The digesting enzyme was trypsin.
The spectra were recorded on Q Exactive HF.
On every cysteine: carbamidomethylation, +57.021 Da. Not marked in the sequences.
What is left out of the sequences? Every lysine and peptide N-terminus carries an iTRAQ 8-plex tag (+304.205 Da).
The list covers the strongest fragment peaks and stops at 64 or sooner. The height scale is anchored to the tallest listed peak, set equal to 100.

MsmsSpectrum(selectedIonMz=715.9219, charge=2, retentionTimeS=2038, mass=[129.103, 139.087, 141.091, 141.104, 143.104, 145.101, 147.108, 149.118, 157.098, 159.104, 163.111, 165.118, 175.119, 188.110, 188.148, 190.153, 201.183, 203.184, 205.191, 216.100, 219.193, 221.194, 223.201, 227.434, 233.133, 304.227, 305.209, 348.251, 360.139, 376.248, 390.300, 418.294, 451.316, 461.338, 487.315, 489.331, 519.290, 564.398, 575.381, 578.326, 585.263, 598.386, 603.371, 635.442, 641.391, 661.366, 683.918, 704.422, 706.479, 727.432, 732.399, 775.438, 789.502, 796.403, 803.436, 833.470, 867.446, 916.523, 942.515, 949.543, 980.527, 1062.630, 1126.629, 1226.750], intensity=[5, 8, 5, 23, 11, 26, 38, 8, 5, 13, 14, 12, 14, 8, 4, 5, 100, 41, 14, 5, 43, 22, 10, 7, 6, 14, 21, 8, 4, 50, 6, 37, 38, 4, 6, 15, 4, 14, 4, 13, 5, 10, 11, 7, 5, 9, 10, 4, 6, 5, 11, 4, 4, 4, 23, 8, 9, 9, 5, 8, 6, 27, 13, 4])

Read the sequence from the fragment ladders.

In neutral form, the 2+ precursor at m/z 715.9219 has a mass of 1429.829 Da.

y-ion series, C-terminus onward, starting at 19.018 (water plus a proton):
y1 451.316: +432.298 = K(+304.21)
y2 564.398: +113.082 = L/I
y3 635.442: +71.044 = A
y4 706.479: +71.037 = A
Subtract the last y ion from the whole peptide (MH+): 724.36 = a gap that this step does not resolve

b series | from N-terminus | start H+ (1.007):
b1 418.294: +417.287 = L/I with the terminal +304.21
b2 578.326: +160.032 = C(+57.02)
b4 796.403: +218.077 = possibly A + M(+15.99), or M + S (order not shown)
b5 867.446: +71.043 = A
b6 980.527: +113.081 = L/I
MH+ - H2O - last b ion: 432.30 = K(+304.21)

Joining the ladders at b 578.326 and y 706.479: 147.04 = M(+15.99)

LCM(+15.99)AALK is the matched peptide, and its calculated mass is 1429.825 Da. The steps do not tell L from I, so the letters chosen there are not shown by the ladders.

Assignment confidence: almost certain, 99%
Peak assignments:
  451.316 y1
  418.294 b1
  803.436 b5-CH4SO
  564.398 y2
  578.326 b2
  732.399 b4-CH4SO
  683.918 prec-CH4SO^2+
  661.366 b3-CH4SO
  867.446 b5
  916.523 b6-CH4SO
  949.543 y6-CH4SO
  635.442 y3
  706.479 y4
  980.527 b6
  390.300 a1
  796.403 b4